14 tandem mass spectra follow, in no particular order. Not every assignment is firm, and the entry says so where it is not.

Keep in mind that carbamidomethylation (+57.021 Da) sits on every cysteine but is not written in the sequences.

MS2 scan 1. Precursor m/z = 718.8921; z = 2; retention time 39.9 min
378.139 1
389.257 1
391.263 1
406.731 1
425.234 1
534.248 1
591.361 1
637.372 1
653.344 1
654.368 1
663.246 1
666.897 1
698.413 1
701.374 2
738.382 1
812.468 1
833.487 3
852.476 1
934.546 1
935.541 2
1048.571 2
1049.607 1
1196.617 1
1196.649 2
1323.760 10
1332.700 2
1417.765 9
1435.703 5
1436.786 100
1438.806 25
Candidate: ELWRVQYSLSR (prob. 55%); something unlisted (prob. 45%)
Ion assignments: b6^2 at 406.731, y10^2 at 654.368

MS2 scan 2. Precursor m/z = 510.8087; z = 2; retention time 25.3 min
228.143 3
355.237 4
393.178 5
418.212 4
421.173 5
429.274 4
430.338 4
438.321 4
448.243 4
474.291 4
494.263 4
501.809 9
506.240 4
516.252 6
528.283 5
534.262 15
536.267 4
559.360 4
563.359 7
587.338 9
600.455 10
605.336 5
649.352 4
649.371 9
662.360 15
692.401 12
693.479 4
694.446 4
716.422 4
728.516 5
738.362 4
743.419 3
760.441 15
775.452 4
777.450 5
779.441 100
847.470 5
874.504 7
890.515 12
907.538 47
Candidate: IKSEGFLVK (prob. 95%)
Intensity explained: 57%
Ion assignments: internal-SEGF at 421.173, prec-H2O^2 at 501.809, y5 at 563.359, b6 at 662.360, y6 at 692.401, b7 at 775.452, y7 at 779.441, b8 at 874.504, y8-NH3 at 890.515, y8 at 907.538

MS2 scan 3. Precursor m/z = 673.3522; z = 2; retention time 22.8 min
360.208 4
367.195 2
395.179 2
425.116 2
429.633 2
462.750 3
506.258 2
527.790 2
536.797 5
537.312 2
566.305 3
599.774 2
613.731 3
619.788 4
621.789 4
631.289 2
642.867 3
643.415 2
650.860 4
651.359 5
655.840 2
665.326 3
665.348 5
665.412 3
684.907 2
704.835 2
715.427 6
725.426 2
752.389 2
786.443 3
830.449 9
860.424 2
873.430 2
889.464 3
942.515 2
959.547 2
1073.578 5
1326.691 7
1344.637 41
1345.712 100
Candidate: CLNKDIEIGQR (prob. 45%); something unlisted (prob. 55%)
Ion assignments: y9-H2O^2 at 527.790, y9^2 at 536.797, b5 at 631.289, y7 at 830.449, b7 at 873.430

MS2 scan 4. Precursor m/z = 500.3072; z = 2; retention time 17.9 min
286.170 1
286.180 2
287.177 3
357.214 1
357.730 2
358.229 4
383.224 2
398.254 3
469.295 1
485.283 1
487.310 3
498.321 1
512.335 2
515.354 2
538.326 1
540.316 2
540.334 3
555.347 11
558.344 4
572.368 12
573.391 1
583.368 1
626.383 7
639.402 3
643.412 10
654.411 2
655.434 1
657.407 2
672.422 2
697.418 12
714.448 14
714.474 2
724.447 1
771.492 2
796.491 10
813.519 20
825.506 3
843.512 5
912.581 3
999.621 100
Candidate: SVVAAGLARR (prob. 99%)
Intensity explained: 82%
Ion assignments: b3 at 286.180, b4 at 357.214, y7^2 at 357.730, internal-GLAR at 398.254, b6 at 485.283, y4-NH3 at 498.321, y4 at 515.354, y5-NH3 at 555.347, y5 at 572.368, y6-NH3 at 626.383, y6 at 643.412, y7-NH3 at 697.418, y7 at 714.448, y8-NH3 at 796.491, y8 at 813.519, b9 at 825.506, y9 at 912.581, prec at 999.621

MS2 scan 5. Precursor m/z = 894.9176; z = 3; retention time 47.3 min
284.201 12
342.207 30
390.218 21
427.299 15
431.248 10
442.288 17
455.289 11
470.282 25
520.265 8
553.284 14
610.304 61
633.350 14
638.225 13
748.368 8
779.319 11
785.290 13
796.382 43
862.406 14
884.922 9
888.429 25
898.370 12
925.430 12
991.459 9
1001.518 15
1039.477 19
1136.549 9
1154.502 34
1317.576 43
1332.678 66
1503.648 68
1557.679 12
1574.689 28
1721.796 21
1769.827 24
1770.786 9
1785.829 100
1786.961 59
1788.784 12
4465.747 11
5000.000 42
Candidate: not identified

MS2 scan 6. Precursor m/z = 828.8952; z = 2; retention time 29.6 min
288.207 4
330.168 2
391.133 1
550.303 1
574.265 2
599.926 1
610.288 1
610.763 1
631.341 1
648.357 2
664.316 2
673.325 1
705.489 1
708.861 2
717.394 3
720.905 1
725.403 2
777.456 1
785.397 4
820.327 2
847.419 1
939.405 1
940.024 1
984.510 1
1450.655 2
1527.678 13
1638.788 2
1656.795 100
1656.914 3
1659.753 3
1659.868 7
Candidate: SIEEDVAQHTSGDLR (prob. 50%); something unlisted (prob. 50%)
Ion assignments: y2 at 288.207, b3 at 330.168, y12^2 at 664.316, y7 at 785.397

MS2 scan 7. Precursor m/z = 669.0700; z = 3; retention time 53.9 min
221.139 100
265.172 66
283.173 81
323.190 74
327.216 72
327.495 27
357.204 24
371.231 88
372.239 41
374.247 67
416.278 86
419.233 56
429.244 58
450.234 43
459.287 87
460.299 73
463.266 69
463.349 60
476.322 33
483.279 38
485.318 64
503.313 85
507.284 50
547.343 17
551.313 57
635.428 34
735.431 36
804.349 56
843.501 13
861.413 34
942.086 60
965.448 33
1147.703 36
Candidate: no reliable match

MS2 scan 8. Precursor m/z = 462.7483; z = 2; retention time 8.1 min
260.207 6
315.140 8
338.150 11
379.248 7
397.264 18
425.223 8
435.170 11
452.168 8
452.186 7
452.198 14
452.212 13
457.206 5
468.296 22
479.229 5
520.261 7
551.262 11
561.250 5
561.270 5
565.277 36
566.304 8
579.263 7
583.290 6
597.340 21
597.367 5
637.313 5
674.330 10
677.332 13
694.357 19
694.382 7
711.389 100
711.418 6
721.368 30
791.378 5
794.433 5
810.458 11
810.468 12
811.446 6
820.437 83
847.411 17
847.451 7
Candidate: NVNEAHLK (prob. 90%)
Intensity explained: 36%
Ion assignments: internal-EAH at 338.150, y3-H2O at 379.248, y3 at 397.264, b4 at 457.206, y4 at 468.296, y5 at 597.340, y6-NH3 at 694.357, y6 at 711.389, y7 at 810.458

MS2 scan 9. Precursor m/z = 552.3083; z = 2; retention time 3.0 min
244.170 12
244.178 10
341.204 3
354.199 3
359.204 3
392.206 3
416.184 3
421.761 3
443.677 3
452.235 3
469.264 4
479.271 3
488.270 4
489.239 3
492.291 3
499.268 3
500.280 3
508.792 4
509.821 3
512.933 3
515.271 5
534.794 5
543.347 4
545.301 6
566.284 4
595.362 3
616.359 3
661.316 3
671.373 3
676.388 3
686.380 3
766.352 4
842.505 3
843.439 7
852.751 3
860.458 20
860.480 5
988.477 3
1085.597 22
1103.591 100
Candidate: SSSLNKKDPK (prob. 45%); something unlisted (prob. 55%)
Ion assignments: y2 at 244.170, y7^2 at 421.761, b5 at 489.239, y9-NH3^2 at 500.280, y9^2 at 508.792, y7 at 842.505, b8-NH3 at 843.439, b8 at 860.458

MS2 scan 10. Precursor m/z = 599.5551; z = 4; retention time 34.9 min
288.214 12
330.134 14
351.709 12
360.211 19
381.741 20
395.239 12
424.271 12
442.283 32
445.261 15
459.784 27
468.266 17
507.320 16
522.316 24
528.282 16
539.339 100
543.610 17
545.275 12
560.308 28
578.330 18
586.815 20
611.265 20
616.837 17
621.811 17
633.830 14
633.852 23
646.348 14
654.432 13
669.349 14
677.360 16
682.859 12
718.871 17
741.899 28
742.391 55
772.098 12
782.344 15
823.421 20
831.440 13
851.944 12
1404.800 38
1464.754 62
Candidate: no reliable match

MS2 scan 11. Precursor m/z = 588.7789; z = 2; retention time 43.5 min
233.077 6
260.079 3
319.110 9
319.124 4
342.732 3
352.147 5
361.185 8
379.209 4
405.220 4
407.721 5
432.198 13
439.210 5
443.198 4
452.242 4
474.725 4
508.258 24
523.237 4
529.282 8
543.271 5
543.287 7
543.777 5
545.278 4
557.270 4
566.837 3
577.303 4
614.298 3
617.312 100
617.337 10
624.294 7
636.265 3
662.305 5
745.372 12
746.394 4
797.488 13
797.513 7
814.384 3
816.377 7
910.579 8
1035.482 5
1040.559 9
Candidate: none found

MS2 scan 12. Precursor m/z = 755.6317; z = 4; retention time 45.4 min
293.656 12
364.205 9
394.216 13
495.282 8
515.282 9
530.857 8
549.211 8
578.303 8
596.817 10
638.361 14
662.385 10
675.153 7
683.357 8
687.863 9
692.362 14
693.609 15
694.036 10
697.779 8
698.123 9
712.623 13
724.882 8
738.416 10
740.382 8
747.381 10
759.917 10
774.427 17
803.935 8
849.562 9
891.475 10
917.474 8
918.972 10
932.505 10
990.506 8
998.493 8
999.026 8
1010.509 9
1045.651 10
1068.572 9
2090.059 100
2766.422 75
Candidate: no peptide assigned

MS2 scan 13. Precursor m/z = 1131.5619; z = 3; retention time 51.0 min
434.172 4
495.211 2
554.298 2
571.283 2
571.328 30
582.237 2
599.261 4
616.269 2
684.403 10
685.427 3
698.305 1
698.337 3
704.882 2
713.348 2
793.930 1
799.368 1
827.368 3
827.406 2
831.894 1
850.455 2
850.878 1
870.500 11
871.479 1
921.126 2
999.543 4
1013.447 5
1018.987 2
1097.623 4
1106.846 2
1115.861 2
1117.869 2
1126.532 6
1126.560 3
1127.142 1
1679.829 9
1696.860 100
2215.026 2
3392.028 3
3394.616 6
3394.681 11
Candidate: unidentified

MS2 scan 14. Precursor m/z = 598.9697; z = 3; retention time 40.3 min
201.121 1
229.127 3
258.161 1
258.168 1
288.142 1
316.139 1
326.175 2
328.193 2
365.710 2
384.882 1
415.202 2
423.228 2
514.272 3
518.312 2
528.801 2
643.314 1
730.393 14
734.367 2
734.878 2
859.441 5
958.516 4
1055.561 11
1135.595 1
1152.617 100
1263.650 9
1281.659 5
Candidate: SETRWPSRWDAYLK (prob. 60%); something unlisted (prob. 40%)
Ion assignments: y11-H2O^2 at 730.393, y9 at 1135.595

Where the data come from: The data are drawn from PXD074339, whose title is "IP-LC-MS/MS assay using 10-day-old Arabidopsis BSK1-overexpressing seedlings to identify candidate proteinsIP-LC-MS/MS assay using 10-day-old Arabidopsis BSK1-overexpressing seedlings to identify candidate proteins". This sample is of Arabidopsis thaliana origin. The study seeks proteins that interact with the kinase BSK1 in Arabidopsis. Seedling proteins extracted in sucrose/Tris buffer, anti-GFP magnetic bead immunoprecipitation, DTT reduction, iodoacetamide alkylation, trypsin digestion; Easy-nLC 1200 coupled to timsTOF Pro LC-MS/MS. Recorded for this sample: material: seedlings; time: 10 days; extract: anti-GFP immunoprecipitation. Protease: trypsin. MS2 spectra: CID, acquired on timsTOF Pro.